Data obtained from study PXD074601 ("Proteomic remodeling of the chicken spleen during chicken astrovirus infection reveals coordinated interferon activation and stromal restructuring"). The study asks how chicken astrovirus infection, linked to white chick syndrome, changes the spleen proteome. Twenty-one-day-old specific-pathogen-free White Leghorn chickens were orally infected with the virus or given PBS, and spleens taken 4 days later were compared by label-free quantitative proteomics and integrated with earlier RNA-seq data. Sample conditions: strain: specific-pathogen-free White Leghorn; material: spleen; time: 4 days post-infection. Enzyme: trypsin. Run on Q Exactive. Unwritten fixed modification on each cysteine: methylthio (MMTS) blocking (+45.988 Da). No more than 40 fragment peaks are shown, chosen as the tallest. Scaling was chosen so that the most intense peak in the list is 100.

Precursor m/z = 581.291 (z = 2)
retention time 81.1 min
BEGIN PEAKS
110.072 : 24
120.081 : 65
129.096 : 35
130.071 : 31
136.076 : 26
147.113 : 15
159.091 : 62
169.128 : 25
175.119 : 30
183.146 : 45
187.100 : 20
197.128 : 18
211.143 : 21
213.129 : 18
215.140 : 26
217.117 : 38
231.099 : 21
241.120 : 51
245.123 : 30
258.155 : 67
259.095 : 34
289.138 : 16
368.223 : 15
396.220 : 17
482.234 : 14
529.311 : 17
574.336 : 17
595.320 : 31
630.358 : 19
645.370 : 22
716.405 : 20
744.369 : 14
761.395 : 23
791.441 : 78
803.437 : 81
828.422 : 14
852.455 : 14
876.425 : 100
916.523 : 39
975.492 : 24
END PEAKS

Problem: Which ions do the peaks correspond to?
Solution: 175.119 is y1; 529.311 is y5; 630.358 is y6; 761.395 is y7; 876.425 is y8; 975.492 is y9; 744.369 is y7-NH3; 159.091 is Imm-W

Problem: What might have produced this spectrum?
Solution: WVDMTGSPIR
Certainty: confident, 99%

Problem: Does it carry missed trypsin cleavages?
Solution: Missed sites: 0.

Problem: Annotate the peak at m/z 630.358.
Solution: You are looking at y6 at m/z 630.358, which corresponds to the last 6 residues (TGSPIR), charge 1+.

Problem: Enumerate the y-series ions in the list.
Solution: y1, y5, y6, y7, y8 and y9.